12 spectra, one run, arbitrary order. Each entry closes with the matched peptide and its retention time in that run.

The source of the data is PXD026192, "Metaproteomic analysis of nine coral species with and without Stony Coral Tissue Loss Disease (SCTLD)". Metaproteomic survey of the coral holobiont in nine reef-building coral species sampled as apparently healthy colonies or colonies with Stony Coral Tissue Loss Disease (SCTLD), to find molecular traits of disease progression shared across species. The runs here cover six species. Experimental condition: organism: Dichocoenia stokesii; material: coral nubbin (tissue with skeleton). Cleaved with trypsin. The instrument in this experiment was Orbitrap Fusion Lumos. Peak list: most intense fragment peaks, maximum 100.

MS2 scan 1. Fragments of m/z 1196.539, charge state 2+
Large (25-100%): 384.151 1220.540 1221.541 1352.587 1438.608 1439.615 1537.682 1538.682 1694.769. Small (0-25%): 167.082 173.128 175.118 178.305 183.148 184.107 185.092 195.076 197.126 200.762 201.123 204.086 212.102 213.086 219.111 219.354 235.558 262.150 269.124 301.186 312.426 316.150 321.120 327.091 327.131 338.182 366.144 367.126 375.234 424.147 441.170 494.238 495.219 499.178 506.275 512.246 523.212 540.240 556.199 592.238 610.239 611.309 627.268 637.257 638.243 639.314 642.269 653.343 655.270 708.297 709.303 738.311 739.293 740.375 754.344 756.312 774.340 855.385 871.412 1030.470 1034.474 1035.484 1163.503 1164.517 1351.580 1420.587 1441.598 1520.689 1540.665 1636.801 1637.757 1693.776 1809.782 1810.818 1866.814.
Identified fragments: [(173.128, "a_2"), (175.118, "y_1"), (201.123, "b_2"), (262.150, "y_2"), (269.124, "internal-PNG"), (316.150, "b_3"), (327.131, "internal-DPN"), (366.144, "internal-M[Oxidation]AF"), (375.234, "y_3"), (384.151, "internal-DPNG"), (441.170, "internal-PNGDG"), (506.275, "y_4"), (540.240, "internal-PNGDGV"), (653.343, "y_5"), (738.311, "b_8-H2O"), (739.293, "b_8-NH3"), (756.312, "b_8"), (855.385, "b_9"), (871.412, "y_7"), (1034.474, "y_8"), (1220.540, "y_10"), (1221.541, "y_10+i"), (1351.580, "y_11"), (1352.587, "y_11+i"), (1420.587, "y_12-H2O"), (1438.608, "y_12"), (1537.682, "y_13"), (1693.776, "y_15")]
Best match: TVDPNGDGVVSMGEYM[Oxidation]AFMISR (strong, 95%)
RT: 68.2 min

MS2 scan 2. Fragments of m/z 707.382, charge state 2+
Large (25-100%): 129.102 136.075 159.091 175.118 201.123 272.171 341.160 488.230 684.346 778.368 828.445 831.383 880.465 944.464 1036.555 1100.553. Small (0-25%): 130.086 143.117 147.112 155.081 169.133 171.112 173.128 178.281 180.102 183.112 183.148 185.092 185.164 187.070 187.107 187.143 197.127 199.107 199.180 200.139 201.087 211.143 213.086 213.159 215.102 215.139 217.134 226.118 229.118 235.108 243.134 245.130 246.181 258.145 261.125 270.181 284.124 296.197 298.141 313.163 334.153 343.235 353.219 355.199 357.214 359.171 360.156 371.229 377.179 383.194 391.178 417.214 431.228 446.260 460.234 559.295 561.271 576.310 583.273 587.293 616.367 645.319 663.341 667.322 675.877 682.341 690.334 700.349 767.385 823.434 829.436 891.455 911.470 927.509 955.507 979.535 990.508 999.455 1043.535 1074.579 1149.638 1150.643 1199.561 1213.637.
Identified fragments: [(159.091, "Imm-W"), (173.128, "a_2"), (175.118, "y_1"), (183.112, "b_2-H2O"), (201.123, "b_2"), (270.181, "internal-LGV"), (296.197, "b_3-H2O"), (343.235, "a_4"), (353.219, "b_4-H2O"), (371.229, "b_4"), (417.214, "internal-GVLM[Oxidation]"), (587.293, "y_4"), (667.322, "y_5-NH3"), (684.346, "y_5"), (767.385, "y_6-CH4SO"), (831.383, "y_6"), (880.465, "y_7-CH4SO"), (944.464, "y_7"), (979.535, "y_8-CH4SO"), (1036.555, "y_9-CH4SO"), (1043.535, "y_8"), (1100.553, "y_9"), (1149.638, "y_10-CH4SO"), (1150.643, "y_10-CH4SO+i"), (1213.637, "y_10")]
Best match: VTLGVLM[Oxidation]PPWER (very strong, 99%)
RT: 54.5 min

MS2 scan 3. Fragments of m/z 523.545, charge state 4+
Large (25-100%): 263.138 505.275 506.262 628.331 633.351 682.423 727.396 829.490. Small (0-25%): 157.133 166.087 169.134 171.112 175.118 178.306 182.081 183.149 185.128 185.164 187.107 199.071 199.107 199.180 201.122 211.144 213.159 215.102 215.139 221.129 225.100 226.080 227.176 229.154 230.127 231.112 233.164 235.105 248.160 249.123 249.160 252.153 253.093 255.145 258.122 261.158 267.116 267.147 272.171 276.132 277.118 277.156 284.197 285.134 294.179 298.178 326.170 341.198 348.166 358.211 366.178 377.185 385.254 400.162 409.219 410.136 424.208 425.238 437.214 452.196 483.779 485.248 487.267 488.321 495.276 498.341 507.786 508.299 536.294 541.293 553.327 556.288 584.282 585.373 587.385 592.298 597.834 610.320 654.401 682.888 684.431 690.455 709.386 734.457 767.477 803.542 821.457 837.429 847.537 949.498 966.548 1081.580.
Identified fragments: [(175.118, "y_1"), (255.145, "y_2-NH3"), (272.171, "y_2"), (284.197, "internal-VAI"), (298.178, "internal-PSL"), (326.170, "internal-PLD"), (366.178, "internal-IDH"), (385.254, "y_3"), (400.162, "internal-DHF"), (425.238, "internal-PLDV"), (437.214, "internal-AIDH"), (483.779, "y_8(2+)"), (498.341, "y_4"), (541.293, "y_9(2+)"), (585.373, "y_5"), (597.834, "y_10(2+)"), (610.320, "b_6-H2O"), (628.331, "b_6"), (633.351, "y_11(2+)"), (682.423, "y_6"), (682.888, "y_12(2+)"), (709.386, "b_7-H2O"), (727.396, "b_7"), (829.490, "y_7"), (966.548, "y_8"), (1081.580, "y_9")]
Best match: SSKPLDVVAIDHFPSLLPR (very strong, 99%)
RT: 56.1 min

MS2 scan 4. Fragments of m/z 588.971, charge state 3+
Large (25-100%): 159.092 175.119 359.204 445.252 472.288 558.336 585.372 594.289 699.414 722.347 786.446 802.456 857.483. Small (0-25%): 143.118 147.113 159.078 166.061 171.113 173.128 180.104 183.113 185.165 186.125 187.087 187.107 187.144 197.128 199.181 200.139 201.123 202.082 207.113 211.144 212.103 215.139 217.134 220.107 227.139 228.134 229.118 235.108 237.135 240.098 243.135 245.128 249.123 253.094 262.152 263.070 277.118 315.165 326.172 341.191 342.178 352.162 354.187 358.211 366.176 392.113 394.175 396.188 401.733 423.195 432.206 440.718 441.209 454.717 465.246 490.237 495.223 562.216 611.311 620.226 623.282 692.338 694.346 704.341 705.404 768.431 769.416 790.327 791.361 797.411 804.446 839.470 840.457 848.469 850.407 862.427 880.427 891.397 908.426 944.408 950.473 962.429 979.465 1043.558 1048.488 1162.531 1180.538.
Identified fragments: [(159.078, "internal-AS"), (159.092, "Imm-W"), (175.119, "y_1"), (180.104, "y_3(2+)"), (201.123, "internal-DI-CO"), (202.082, "internal-SN"), (211.144, "internal-LP"), (215.139, "internal-IE-CO"), (228.134, "y_4-NH3(2+)"), (229.118, "internal-DI"), (237.135, "b_2"), (243.135, "internal-IE"), (253.094, "internal-HD"), (262.152, "y_2"), (315.165, "internal-SNL"), (341.191, "y_3-H2O"), (342.178, "y_3-NH3"), (352.162, "b_3"), (359.204, "y_3"), (366.176, "internal-HDI"), (454.717, "b_7(2+)"), (465.246, "b_4"), (472.288, "y_4"), (490.237, "b_8(2+)"), (495.223, "internal-HDIE"), (585.372, "y_5"), (594.289, "b_5"), (699.414, "y_6"), (704.341, "b_6-H2O"), (722.347, "b_6"), (768.431, "y_7-H2O"), (769.416, "y_7-NH3"), (786.446, "y_7"), (839.470, "y_8-H2O"), (840.457, "y_8-NH3"), (857.483, "y_8"), (880.427, "a_7"), (891.397, "b_7-NH3"), (908.426, "b_7"), (962.429, "b_8-NH3"), (979.465, "b_8"), (1043.558, "y_9"), (1048.488, "b_9-H2O"), (1162.531, "b_10-H2O"), (1180.538, "b_10")]
Best match: VHDIEQWASNLLPSR (very strong, 99%)
RT: 52.8 min

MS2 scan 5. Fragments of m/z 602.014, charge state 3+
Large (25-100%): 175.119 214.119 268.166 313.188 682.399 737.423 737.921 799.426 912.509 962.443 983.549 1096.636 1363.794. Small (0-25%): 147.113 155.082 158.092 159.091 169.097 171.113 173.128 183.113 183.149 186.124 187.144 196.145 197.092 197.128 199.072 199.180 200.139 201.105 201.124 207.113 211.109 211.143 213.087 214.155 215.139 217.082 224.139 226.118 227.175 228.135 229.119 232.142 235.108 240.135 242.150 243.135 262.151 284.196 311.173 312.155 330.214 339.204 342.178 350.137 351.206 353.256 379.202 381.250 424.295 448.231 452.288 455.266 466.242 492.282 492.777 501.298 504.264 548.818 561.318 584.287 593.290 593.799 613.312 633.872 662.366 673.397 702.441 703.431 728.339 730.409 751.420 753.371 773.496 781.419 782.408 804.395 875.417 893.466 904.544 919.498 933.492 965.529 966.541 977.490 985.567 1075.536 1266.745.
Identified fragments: [(155.082, "internal-PG"), (158.092, "y_1-NH3"), (159.091, "Imm-W"), (171.113, "internal-GL"), (175.119, "y_1"), (186.124, "a_2"), (187.144, "internal-TL-CO"), (197.092, "b_2-NH3"), (197.128, "internal-TL-H2O"), (199.180, "internal-LI-CO"), (200.139, "internal-VQ-CO"), (214.119, "b_2"), (215.139, "internal-TL"), (226.118, "internal-QP"), (227.175, "internal-LI"), (228.135, "internal-VQ"), (262.151, "y_2"), (268.166, "internal-PGL"), (284.196, "internal-GLI"), (313.188, "b_3"), (342.178, "internal-NVQ"), (381.250, "internal-PGLI"), (448.231, "y_3"), (452.288, "internal-PGLIA"), (492.282, "y_8(2+)"), (548.818, "y_9(2+)"), (561.318, "y_4"), (633.872, "y_11(2+)"), (662.366, "y_5"), (673.397, "y_12-H2O(2+)"), (682.399, "y_12(2+)"), (737.423, "y_13-H2O(2+)"), (737.921, "y_13-NH3(2+)"), (781.419, "y_6-H2O"), (782.408, "y_6-NH3"), (799.426, "y_6"), (912.509, "y_7"), (965.529, "y_8-H2O"), (983.549, "y_8"), (1096.636, "y_9"), (1266.745, "y_11"), (1363.794, "y_12")]
Best match: VNVQPGLIALHTLWSR (very strong, 99%)
RT: 56.6 min

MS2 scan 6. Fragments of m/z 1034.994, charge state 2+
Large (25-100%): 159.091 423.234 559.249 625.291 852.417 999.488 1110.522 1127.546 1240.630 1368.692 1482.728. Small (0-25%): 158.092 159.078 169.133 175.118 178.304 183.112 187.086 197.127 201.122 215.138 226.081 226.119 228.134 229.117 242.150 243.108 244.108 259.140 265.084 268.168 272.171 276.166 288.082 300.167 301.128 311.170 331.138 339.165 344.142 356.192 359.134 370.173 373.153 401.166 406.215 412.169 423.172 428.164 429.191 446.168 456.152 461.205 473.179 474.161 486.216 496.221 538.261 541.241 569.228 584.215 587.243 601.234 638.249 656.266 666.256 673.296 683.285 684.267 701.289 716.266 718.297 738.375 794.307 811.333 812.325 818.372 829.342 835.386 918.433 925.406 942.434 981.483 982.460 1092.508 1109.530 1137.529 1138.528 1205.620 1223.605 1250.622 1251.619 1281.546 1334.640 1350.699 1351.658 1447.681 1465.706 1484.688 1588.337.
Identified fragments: [(158.092, "y_1-NH3"), (159.091, "Imm-W"), (175.118, "y_1"), (201.122, "a_2"), (228.134, "internal-NL"), (229.117, "b_2"), (242.150, "internal-QI"), (243.108, "internal-NQ"), (244.108, "internal-GW"), (259.140, "y_2-NH3"), (276.166, "y_2"), (288.082, "internal-DDG"), (301.128, "internal-WN"), (344.142, "b_3"), (356.192, "internal-NQI"), (359.134, "internal-DGW"), (401.166, "b_4"), (423.234, "y_3"), (473.179, "internal-DGWN"), (474.161, "internal-DDGW"), (538.261, "y_4"), (559.249, "a_5"), (569.228, "b_5-H2O"), (587.243, "b_5"), (625.291, "y_5"), (673.296, "a_6"), (684.267, "b_6-NH3"), (701.289, "b_6"), (738.375, "y_6"), (811.333, "b_7-H2O"), (812.325, "b_7-NH3"), (829.342, "b_7"), (835.386, "y_7-NH3"), (852.417, "y_7"), (925.406, "b_8-NH3"), (942.434, "b_8"), (981.483, "y_8-H2O"), (982.460, "y_8-NH3"), (999.488, "y_8"), (1109.530, "y_9-H2O"), (1110.522, "y_9-NH3"), (1127.546, "y_9"), (1223.605, "y_10-NH3"), (1240.630, "y_10"), (1351.658, "y_11-NH3"), (1368.692, "y_11"), (1465.706, "y_12-NH3"), (1482.728, "y_12")]
Best match: LDDGWNQIQFNLSDFTR (very strong, 99%)
RT: 67.6 min

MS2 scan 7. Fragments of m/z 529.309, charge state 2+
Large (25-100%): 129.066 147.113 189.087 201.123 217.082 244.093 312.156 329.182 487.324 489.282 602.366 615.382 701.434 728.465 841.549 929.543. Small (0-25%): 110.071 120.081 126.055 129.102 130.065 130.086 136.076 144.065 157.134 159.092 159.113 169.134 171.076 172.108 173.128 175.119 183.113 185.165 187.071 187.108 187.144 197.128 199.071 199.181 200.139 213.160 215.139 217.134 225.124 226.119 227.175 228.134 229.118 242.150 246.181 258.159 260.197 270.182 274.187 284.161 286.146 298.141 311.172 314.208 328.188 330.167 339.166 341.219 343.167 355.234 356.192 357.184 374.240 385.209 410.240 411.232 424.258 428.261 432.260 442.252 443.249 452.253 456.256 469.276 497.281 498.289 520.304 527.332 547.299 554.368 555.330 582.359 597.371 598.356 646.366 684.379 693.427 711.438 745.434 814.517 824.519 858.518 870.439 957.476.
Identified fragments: [(129.066, "b_2"), (129.102, "y_1-H2O"), (130.086, "y_1-NH3"), (147.113, "y_1"), (159.092, "Imm-W"), (244.093, "b_3"), (246.181, "y_2"), (270.182, "internal-VIG"), (328.188, "internal-DIV"), (339.166, "b_4-H2O"), (432.260, "y_3"), (489.282, "y_4"), (520.304, "precursor-H2O(2+)"), (602.366, "y_5"), (701.434, "y_6"), (814.517, "y_7"), (929.543, "y_8")]
Best match: GADIVIGWVK (very strong, 99%)
Likely interfering peptide: DTILQLNLK (2+, m/z 529.32): b_2 217.082, y_2 260.197, b_3 330.167, y_3 374.240, b_4 443.249, y_4 487.324, y_5 615.382, y_6 728.465, y_7 841.549
RT: 49.4 min

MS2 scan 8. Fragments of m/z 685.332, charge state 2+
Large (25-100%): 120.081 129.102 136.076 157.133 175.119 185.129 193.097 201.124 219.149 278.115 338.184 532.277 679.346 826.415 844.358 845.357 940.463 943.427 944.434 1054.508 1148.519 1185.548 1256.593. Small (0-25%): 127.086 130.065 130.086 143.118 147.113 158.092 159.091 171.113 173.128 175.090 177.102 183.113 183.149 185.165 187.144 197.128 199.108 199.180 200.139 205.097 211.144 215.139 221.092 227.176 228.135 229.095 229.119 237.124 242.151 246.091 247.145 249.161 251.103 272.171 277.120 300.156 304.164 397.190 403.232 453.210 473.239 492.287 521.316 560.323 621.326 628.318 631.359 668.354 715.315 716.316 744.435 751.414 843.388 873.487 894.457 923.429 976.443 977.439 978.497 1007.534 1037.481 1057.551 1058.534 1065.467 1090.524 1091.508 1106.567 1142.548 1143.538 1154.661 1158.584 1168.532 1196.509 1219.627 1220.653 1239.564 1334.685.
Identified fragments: [(120.081, "Imm-F"), (157.133, "a_2"), (158.092, "y_1-NH3"), (175.119, "y_1"), (185.129, "b_2"), (304.164, "y_2"), (403.232, "y_3"), (532.277, "y_4"), (679.346, "y_5"), (826.415, "y_6"), (923.429, "y_7-NH3"), (940.463, "y_7"), (1037.481, "y_8-NH3"), (1054.508, "y_8"), (1168.532, "y_9-NH3"), (1185.548, "y_9"), (1239.564, "y_10-NH3"), (1256.593, "y_10")]
Best match: IAMNNFFEVER (very strong, 99%)
RT: 50.7 min

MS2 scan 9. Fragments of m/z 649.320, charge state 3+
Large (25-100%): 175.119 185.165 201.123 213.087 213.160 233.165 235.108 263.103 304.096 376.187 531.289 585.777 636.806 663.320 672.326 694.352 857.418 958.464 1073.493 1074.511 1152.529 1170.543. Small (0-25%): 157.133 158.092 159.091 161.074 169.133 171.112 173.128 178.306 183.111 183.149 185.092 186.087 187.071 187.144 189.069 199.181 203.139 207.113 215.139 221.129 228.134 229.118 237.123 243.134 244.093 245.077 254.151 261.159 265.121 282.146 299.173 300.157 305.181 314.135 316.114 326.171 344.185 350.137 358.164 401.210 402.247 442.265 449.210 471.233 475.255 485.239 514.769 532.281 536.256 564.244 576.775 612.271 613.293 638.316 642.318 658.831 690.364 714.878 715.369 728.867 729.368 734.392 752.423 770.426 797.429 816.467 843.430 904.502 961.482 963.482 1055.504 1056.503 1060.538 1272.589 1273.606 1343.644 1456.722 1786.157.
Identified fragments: [(158.092, "y_1-NH3"), (161.074, "a_2"), (175.119, "y_1"), (189.069, "b_2"), (304.096, "b_3"), (314.135, "internal-PDT"), (326.171, "internal-IPD"), (376.187, "internal-DFL"), (402.247, "y_3"), (475.255, "internal-DFLV"), (531.289, "y_4"), (536.256, "a_5"), (564.244, "b_5"), (576.775, "y_9-H2O(2+)"), (585.777, "y_9(2+)"), (642.318, "y_10(2+)"), (663.320, "b_6"), (694.352, "y_5"), (857.418, "y_6"), (958.464, "y_7"), (1073.493, "y_8"), (1152.529, "y_9-H2O"), (1170.543, "y_9")]
Best match: GMDFLVIPDTYYENLR (very strong, 99%)
RT: 67.1 min

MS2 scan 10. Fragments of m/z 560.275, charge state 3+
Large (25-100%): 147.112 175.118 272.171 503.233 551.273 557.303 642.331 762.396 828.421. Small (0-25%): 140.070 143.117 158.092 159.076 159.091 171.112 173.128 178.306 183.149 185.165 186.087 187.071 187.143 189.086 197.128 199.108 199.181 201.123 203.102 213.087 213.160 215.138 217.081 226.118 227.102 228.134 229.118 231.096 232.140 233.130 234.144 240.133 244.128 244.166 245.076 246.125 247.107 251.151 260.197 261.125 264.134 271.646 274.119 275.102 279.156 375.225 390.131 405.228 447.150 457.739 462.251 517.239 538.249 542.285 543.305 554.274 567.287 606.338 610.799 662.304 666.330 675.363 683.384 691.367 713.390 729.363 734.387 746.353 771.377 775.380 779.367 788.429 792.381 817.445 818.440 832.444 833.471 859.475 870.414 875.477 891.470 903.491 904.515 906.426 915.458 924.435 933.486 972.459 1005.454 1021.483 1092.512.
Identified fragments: [(158.092, "y_1-NH3"), (159.091, "Imm-W"), (175.118, "y_1"), (203.102, "a_2"), (213.087, "b_2-H2O"), (231.096, "b_2"), (271.646, "y_4(2+)"), (405.228, "y_3"), (538.249, "y_8-NH3(2+)"), (542.285, "y_4"), (554.274, "precursor-H2O(3+)"), (610.799, "y_9(2+)"), (775.380, "y_12(2+)"), (792.381, "y_6"), (906.426, "y_7"), (1092.512, "y_8")]
Best match: ETIDKWNSYHMVR (very strong, 99%)
RT: 33.2 min

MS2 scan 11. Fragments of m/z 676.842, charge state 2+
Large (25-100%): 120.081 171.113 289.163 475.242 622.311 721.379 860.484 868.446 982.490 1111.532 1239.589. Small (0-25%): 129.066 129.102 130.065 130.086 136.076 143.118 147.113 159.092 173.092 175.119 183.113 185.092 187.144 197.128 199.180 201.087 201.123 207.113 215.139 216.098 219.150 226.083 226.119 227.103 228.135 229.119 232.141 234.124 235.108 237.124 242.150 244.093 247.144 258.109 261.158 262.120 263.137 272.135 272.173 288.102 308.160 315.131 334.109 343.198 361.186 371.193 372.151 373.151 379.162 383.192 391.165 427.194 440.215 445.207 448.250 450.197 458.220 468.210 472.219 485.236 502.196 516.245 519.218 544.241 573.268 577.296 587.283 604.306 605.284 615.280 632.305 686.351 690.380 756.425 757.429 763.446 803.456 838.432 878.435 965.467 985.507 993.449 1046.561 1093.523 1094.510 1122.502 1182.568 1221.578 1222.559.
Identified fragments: [(120.081, "Imm-F"), (129.066, "internal-GA"), (143.118, "a_2"), (159.092, "Imm-W"), (171.113, "b_2"), (173.092, "internal-AE-CO"), (175.119, "y_1"), (201.087, "internal-AE"), (216.098, "internal-EN-CO"), (219.150, "internal-FV-CO"), (226.083, "internal-EN-H2O"), (232.141, "y_2"), (234.124, "internal-NF-CO"), (242.150, "b_3"), (244.093, "internal-EN"), (247.144, "internal-FV"), (258.109, "internal-GAE"), (262.120, "internal-NF"), (272.135, "y_3-NH3"), (289.163, "y_3"), (315.131, "internal-AEN"), (343.198, "a_4"), (361.186, "internal-NFV"), (371.193, "b_4"), (372.151, "internal-GAEN"), (373.151, "internal-ENF-H2O"), (391.165, "internal-ENF"), (468.210, "b_5-NH3"), (475.242, "y_4"), (485.236, "b_5"), (604.306, "a_6"), (605.284, "y_5-NH3"), (615.280, "b_6-NH3"), (622.311, "y_5"), (632.305, "b_6"), (721.379, "y_6"), (868.446, "y_7"), (878.435, "b_8"), (965.467, "y_8-NH3"), (982.490, "y_8"), (1093.523, "y_9-H2O"), (1094.510, "y_9-NH3"), (1111.532, "y_9"), (1182.568, "y_10"), (1221.578, "y_11-H2O"), (1222.559, "y_11-NH3"), (1239.589, "y_11")]
Best match: LGAENFVFWGGR (very strong, 99%)
RT: 56.3 min

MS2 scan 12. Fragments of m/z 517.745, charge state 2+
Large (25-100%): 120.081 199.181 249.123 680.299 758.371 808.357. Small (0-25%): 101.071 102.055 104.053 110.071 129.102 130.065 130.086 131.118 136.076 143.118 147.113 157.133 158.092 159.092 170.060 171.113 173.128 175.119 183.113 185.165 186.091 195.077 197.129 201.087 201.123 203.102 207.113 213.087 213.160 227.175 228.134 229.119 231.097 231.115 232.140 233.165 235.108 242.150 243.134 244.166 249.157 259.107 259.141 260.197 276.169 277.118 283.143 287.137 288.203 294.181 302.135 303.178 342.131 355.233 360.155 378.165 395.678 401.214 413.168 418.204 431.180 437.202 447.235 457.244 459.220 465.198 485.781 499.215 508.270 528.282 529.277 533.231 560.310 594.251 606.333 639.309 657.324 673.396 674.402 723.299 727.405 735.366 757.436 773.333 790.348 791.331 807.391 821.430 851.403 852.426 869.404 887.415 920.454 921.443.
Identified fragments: [(102.055, "Imm-E"), (120.081, "Imm-F"), (129.102, "y_1-H2O"), (130.086, "y_1-NH3"), (136.076, "Imm-Y"), (147.113, "y_1"), (201.087, "internal-EA"), (203.102, "internal-ET-CO"), (207.113, "internal-AY-CO"), (213.087, "internal-ET-H2O"), (231.097, "internal-ET"), (235.108, "internal-AY"), (249.123, "a_2"), (259.107, "b_2-H2O"), (276.169, "y_2-H2O"), (277.118, "b_2"), (294.181, "y_2"), (302.135, "internal-TEA"), (360.155, "b_3-H2O"), (378.165, "b_3"), (431.180, "internal-ETEA"), (457.244, "y_3"), (465.198, "internal-TEAY"), (528.282, "y_4"), (639.309, "y_5-H2O"), (657.324, "y_5"), (723.299, "b_6-H2O"), (758.371, "y_6"), (869.404, "y_7-H2O"), (887.415, "y_7")]
Best match: FETEAYFK (very strong, 99%)
RT: 37.6 min